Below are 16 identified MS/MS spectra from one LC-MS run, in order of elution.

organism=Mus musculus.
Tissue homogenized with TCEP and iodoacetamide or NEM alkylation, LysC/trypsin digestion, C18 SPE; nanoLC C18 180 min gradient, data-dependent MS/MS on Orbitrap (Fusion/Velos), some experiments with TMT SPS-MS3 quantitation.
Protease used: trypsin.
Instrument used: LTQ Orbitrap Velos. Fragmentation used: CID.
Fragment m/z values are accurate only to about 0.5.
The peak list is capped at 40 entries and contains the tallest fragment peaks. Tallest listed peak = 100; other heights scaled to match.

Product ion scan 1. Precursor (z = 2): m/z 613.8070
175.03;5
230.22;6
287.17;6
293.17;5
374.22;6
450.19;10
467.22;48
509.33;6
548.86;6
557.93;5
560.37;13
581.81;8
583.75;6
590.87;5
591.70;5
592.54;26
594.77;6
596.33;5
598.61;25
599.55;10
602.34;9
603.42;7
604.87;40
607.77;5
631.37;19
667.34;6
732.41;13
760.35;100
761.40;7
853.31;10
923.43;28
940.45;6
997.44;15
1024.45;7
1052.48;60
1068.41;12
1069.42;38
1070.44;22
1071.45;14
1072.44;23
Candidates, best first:
#1 (+229.16)-GSWAEYER - confident, 99%
Fragment matches: y1+ 175.03, y3+ 467.22, y4+ 596.33, y5+ 667.34, y6+ 853.31, y7+ 940.45, b2+ 374.22, b3+ 560.37, b4+ 631.37, b5+ 760.35, b6+ 923.43, b7+ 1052.48, y3-NH3+ 450.19, a5+ 732.41, a7+ 1024.45, precursor-H2O++ 604.87, b5+ isotope 761.40

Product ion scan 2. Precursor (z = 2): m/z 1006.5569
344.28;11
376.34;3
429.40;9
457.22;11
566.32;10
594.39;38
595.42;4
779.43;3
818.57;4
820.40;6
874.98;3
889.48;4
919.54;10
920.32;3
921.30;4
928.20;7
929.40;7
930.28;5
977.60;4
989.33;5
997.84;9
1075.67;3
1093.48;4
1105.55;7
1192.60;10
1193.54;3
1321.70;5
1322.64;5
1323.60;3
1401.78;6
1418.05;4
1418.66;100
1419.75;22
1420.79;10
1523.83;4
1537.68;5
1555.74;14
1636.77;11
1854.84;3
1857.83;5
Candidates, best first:
#1 (+229.16)-NLHPESWTQSNIK(+229.16) - confident, 99%
Fragment matches: y1+ 376.34, y5+ 818.57, y6+ 919.54, y7+ 1105.55, y8+ 1192.60, y9+ 1321.70, y10+ 1418.66, y11+ 1555.74, b1+ 344.28, b2+ 457.22, b3+ 594.39, b5+ 820.40, b7+ 1093.48, b9+ 1322.64, b11+ 1523.83, b12+ 1636.77, y10-NH3+ 1401.78, y11-H2O+ 1537.68, b6-H2O+ 889.48, a2+ 429.40, a3+ 566.32, precursor-H2O++ 997.84, b3+ isotope 595.42, y8+ isotope 1193.54, b9+ isotope 1323.60, y10+ isotope 1419.75

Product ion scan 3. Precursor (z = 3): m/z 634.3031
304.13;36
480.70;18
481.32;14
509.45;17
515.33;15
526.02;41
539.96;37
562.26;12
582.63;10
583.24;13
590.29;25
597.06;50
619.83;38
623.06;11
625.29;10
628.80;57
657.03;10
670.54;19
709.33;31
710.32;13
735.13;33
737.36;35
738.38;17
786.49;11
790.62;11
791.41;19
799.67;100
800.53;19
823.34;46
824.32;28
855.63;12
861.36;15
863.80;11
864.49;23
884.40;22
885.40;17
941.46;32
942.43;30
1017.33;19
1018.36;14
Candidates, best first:
#1 (+229.16)-MTQFFGHNFEEER - confident, 99%
Fragment matches: y2+ 304.13, y4+ 562.26, y5+ 709.33, y6+ 823.34, y8+ 1017.33, y8++ 509.45, y9++ 583.24, b3+ 590.29, b4+ 737.36, b5+ 884.40, b6+ 941.46, b7++ 539.96, b8++ 597.06, b9++ 670.54, b10++ 735.13, b11++ 799.67, b12++ 863.80, y7++ or y11+++ 480.70, y5+ isotope 710.32, b4+ isotope 738.38, y6+ isotope 824.32, y8+ isotope 1018.36

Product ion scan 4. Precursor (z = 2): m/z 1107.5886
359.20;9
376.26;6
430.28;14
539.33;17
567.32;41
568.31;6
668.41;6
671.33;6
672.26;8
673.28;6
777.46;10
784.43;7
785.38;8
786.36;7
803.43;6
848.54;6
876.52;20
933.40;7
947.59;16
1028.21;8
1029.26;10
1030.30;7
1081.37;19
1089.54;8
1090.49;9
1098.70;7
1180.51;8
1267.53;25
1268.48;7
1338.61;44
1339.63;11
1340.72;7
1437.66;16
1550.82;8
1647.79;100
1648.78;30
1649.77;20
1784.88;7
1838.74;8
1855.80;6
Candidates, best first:
#1 (+229.16)-EAHPLVASVC(+125.05)NAYEK(+229.16) - confident, 99%
Fragment matches: y1+ 376.26, y3+ 668.41, y6+ 1081.37, y7+ 1180.51, y8+ 1267.53, y9+ 1338.61, y10+ 1437.66, y11+ 1550.82, y12+ 1647.79, y13+ 1784.88, y14+ 1855.80, b1+ 359.20, b2+ 430.28, b3+ 567.32, b5+ 777.46, b6+ 876.52, b7+ 947.59, b14+ 1838.74, a3+ 539.33, a6+ 848.54, precursor-H2O++ 1098.70, b3+ isotope 568.31, y8+ isotope 1268.48, y9+ isotope 1339.63, y12+ isotope 1648.78

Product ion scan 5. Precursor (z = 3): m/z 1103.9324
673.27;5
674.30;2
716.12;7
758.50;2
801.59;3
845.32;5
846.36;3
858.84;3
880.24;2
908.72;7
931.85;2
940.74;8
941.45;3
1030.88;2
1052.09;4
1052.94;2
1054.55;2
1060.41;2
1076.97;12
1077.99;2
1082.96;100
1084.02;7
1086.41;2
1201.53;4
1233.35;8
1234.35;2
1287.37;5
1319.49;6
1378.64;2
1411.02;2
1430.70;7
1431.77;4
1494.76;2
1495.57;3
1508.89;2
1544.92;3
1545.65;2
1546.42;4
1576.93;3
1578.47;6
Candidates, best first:
#1 (+229.16)-GAAEDGDK(+229.16)LDIGNTEM(+15.99)K(+229.16)LEENK(+229.16) - probable, 90%
Fragment matches: y8+ 1494.76, y12++ 940.74, y14++ 1054.55, y15++ 1233.35, y17++ 1319.49, b5+ 673.27, b7+ 845.32, b10+ 1430.70, b10++ 716.12, b14++ 908.72, b20++ 1411.02, b5+ isotope 674.30, b7+ isotope 846.36, b10+ isotope 1431.77

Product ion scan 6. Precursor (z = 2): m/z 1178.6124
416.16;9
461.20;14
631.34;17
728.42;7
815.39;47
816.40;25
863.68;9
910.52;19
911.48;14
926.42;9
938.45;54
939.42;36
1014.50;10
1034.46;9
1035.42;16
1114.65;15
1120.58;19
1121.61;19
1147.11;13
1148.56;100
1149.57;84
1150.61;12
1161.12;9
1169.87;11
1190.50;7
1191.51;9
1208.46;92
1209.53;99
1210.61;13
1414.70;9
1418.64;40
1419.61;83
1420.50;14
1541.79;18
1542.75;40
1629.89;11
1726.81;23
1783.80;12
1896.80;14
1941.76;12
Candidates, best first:
#1 (+229.16)-GEGTGPPLPLPPAQPGAEGGGDR - probable, 90%
Fragment matches: y5+ 461.20, y9+ 815.39, y11+ 1014.50, y13+ 1208.46, y15+ 1418.64, y18++ 863.68, b2+ 416.16, b5+ 631.34, b6+ 728.42, b8+ 938.45, b10+ 1148.56, b14+ 1541.79, y10-NH3+ 926.42, y13-H2O+ 1190.50, y13-NH3+ 1191.51, a8+ 910.52, a10+ 1120.58, b9+ or y22++ 1035.42, precursor-H2O++ 1169.87, y9+ isotope 816.40, b8+ isotope 939.42, b10+ isotope 1149.57

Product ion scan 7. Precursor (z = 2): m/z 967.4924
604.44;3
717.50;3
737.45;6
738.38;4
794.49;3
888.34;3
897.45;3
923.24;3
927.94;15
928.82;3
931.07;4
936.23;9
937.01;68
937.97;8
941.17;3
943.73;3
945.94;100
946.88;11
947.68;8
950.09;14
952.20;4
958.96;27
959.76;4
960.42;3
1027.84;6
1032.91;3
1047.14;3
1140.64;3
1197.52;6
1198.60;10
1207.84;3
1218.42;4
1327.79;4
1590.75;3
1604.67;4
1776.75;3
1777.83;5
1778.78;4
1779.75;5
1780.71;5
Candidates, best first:
#1 (+229.16)-TNYEGPYYIC(+125.05)K(+229.16) - probable, 90%
Fragment matches: y2+ 604.44, y3+ 717.50, y6+ 1140.64, y7+ 1197.52, b4+ 737.45, b5+ 794.49

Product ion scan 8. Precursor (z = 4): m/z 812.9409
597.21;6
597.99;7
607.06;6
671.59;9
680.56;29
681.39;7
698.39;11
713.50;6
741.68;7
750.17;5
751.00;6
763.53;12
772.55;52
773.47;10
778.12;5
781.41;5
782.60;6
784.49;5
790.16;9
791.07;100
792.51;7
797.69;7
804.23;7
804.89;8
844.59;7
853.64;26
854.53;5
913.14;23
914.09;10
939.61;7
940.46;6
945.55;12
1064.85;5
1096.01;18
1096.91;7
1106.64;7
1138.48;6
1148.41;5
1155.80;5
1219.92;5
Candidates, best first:
#1 (+229.16)-LRPQSVQSSFPSPPSPSSDVQLTTLAHR - probable, 90%
Fragment matches: y5+ 597.21, y6+ 698.39, y8+ 939.61, y15++ 804.89, y16++ 853.64, y18++ 945.55, b10++ 680.56, b12++ 772.55, b15++ 913.14, b20++ 1155.80, b10-H2O++ 671.59, b12-H2O++ 763.53

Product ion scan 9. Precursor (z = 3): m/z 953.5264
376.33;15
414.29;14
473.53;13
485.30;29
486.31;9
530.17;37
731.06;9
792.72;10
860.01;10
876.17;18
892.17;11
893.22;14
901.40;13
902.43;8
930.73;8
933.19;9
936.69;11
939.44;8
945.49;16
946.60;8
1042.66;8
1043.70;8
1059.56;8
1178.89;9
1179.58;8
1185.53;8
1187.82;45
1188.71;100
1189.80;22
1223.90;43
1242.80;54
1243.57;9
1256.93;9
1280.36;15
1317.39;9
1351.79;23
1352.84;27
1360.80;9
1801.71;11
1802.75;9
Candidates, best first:
#1 (+229.16)-AIAPPYSLC(+125.05)QTGEDLPK(+229.16)DK(+229.16) - probable, 90%
Fragment matches: y1+ 376.33, y4+ 945.49, y4++ 473.53, y9++ 731.06, y16++ 1187.82, b2+ 414.29, b3+ 485.30, b8+ 1042.66, y16-H2O++ 1178.89, b14-H2O++ 892.17, y5++ or y10+++ 530.17, b14++ or a7+ 901.40, b3+ isotope 486.31, y4+ isotope 946.60

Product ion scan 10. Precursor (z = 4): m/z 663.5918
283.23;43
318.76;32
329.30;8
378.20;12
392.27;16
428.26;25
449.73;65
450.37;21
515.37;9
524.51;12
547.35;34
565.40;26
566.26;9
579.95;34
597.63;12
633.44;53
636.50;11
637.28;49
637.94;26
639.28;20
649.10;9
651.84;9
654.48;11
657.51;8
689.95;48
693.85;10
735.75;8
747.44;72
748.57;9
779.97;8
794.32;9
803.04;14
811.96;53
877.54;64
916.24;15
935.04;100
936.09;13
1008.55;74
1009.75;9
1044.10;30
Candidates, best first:
#1 (+229.16)-VVHAFDMEDLGDK(+229.16)AVYC(+125.05)R - confident, 99%
Fragment matches: y8++ 633.44, y9++ 689.95, y10++ 747.44, y11++ 811.96, y12++ 877.54, y13++ 935.04, y14++ 1008.55, b1+ 329.30, b2+ 428.26, b3+ 565.40, b3++ 283.23, b4+ 636.50, b4++ 318.76, b5++ 392.27, b6++ 449.73, b7++ 515.37, b8++ 579.95, b9++ 637.28, b10++ 693.85, b12++ 779.97, y11-H2O++ 803.04, y6++ or b3-H2O+ 547.35

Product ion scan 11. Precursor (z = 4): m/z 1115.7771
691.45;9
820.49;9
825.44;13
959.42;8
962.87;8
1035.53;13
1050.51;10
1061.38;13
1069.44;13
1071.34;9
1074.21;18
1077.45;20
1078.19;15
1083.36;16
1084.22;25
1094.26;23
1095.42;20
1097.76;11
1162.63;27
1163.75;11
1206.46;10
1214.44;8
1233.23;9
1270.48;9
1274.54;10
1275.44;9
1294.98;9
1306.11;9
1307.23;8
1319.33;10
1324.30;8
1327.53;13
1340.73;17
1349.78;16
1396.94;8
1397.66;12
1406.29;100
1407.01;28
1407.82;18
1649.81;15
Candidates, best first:
#1 (+229.16)-LEDQMQEDREEGSFTEGLSEASLPSGLMEGSAEDAEK(+229.16) - probable, 90%
Fragment matches: y4+ 691.45, y5+ 820.49, y8+ 1035.53, y14+ 1649.81, y14++ 825.44, y19++ 1069.44, b16++ 1077.45, b18++ 1162.63, b19++ 1206.46, b20++ 1270.48, b21++ 1306.11, b22++ 1349.78, b23++ 1406.29, b22-H2O++ 1340.73, b23-H2O++ 1396.94

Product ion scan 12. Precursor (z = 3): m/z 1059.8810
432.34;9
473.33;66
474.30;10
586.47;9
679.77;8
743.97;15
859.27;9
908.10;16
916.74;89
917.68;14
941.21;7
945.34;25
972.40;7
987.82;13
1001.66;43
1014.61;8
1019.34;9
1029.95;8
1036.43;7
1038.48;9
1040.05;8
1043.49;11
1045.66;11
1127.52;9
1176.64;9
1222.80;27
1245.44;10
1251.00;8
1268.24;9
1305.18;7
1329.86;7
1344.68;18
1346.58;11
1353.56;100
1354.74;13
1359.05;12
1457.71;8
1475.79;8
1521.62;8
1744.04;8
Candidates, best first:
#1 (+229.16)-DQLK(+229.16)EVWEETDGLDPNDFDPK(+229.16) - probable, 90%
Fragment matches: y8+ 1176.64, y10+ 1346.58, b7++ 679.77, b8++ 743.97, b10++ 859.27, b11++ 916.74, b13++ 1001.66, y7-H2O+ 1043.49, y2+ or b2+ 473.33, b3+ or b6++ 586.47, b12++ or y20+++ 945.34, y19++ or b19++ 1353.56

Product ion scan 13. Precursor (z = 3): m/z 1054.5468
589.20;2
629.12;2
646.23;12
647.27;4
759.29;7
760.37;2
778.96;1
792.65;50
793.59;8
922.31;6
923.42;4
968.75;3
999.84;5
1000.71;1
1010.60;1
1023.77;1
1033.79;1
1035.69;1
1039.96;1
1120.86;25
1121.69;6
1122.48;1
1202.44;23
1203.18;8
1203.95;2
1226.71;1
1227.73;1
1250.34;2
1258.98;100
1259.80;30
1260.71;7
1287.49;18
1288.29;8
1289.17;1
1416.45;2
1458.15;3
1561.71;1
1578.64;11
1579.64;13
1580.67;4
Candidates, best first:
#1 (+229.16)-TPSLLEQEVK(+229.16)PSTELEYLGPDEND - probable, 90%
Fragment matches: y5+ 589.20, y6+ 646.23, y7+ 759.29, y8+ 922.31, y14+ 1578.64, y15++ 968.75, y23++ 1416.45, b9+ 1226.71, b10++ 792.65, b14++ 999.84, b16++ 1120.86, b18++ 1258.98, b19++ 1287.49, y6-NH3+ 629.12, y6+ isotope 647.27, y7+ isotope 760.37, y8+ isotope 923.42, b9+ isotope 1227.73, y14+ isotope 1579.64

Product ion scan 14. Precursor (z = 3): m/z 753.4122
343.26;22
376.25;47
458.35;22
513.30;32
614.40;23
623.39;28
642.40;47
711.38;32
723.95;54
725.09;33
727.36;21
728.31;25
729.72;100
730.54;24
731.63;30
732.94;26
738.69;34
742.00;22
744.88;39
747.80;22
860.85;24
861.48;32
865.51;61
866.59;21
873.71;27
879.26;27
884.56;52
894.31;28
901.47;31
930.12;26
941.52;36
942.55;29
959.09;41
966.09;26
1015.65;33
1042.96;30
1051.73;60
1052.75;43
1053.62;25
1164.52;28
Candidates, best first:
#1 (+229.16)-LPAAEVMFC(+125.05)TLNTHK(+229.16) - confident, 99%
Fragment matches: y1+ 376.25, y2+ 513.30, y3+ 614.40, y4+ 728.31, y6+ 942.55, b1+ 343.26, b5+ 711.38, b7+ 941.52, b13++ 873.71

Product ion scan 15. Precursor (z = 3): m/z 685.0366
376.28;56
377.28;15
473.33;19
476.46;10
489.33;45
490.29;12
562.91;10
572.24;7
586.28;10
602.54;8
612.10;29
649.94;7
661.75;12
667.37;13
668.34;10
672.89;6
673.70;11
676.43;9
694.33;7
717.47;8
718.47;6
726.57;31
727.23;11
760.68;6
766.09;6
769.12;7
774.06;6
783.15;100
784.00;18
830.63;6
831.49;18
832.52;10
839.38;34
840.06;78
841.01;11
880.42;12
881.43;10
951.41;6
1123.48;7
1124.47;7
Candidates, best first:
#1 (+229.16)-AFDMWAGDVNDLLK(+229.16) - confident, 99%
Fragment matches: y1+ 376.28, y2+ 489.33, y3+ 602.54, y4+ 717.47, y5+ 831.49, b4+ 694.33, b5+ 880.42, b6+ 951.41, b6++ 476.46, b8+ 1123.48, b9++ 612.10, b11++ 726.57, b12++ 783.15, b13++ 839.38, b12-H2O++ 774.06, b13-H2O++ 830.63, y1+ isotope 377.28, y2+ isotope 490.29, y5+ isotope 832.52

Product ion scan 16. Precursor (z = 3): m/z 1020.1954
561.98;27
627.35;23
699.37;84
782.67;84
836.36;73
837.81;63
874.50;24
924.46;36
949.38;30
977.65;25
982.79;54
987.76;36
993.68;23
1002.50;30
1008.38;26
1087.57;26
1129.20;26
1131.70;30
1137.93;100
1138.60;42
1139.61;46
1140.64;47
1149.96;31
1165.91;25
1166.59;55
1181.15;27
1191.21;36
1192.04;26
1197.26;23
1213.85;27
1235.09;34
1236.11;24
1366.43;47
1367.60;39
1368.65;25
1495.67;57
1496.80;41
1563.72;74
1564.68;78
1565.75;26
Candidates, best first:
#1 (+229.16)-VIQEPQSELLEPVC(+125.05)HQLFEFYR - confident, 99%
Fragment matches: y6+ 874.50, y7+ 1002.50, y8+ 1139.61, y11+ 1563.72, y11++ 782.67, b4+ 699.37, b6+ 924.46, b8+ 1140.64, b9++ 627.35, b11+ 1495.67, b17++ 1149.96, b7-H2O+ 993.68, b11+ isotope 1496.80, y11+ isotope 1564.68